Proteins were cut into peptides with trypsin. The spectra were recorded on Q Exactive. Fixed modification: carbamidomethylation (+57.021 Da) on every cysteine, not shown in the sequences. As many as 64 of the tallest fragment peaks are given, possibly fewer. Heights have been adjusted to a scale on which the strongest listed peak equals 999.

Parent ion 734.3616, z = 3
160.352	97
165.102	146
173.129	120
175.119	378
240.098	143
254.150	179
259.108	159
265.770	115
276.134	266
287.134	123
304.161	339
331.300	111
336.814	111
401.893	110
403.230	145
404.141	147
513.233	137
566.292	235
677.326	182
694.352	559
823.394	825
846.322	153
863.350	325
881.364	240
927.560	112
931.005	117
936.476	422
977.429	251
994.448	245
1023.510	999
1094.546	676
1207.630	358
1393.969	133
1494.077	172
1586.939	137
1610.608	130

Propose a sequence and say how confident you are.
  FQTSNSDTILASLEQYVER (confidence 0.99)

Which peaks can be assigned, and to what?
175.119: y1
304.161: y2
403.230: y3
566.292: y4
694.352: y5
823.394: y6
936.476: y7
1023.510: y8
1094.546: y9
1207.630: y10
276.134: b2
881.364: b8
994.448: b9
287.134: y2-NH3
677.326: y5-NH3
259.108: b2-NH3
863.350: b8-H2O
977.429: b9-NH3
404.141: internal-SNSD

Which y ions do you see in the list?
y1, y2, y3, y4, y5, y6, y7, y8, y9 and y10.

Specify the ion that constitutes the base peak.
Peak at m/z 1023.510, assigned y8: the last 8 residues (SLEQYVER), charge 1+.

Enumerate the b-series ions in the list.
b2, b8 and b9.